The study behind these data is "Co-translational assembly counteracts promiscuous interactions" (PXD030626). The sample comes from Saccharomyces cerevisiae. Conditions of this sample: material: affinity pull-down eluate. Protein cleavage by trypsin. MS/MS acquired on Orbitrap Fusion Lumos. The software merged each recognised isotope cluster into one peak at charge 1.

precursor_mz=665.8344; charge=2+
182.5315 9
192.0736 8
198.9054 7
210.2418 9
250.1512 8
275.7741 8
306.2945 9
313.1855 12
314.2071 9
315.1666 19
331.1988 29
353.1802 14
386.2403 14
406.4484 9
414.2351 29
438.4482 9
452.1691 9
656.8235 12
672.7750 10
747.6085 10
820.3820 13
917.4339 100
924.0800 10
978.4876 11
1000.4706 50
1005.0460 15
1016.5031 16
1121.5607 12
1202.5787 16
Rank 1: KADVPPPSADPSK plus a sodium ion in place of a proton (+21.982 Da), site not determined, 40%
Labelled peaks: 331.1988 y3 | 820.3820 y8 | 917.4339 y9 | 1016.5031 y10 | 315.1666 b3 | 414.2351 b4 | 1000.4706 b10 | 313.1855 y3-H2O | 386.2403 a4 | 656.8235 parent-H2O²⁺ | 353.1802 internal-PPSA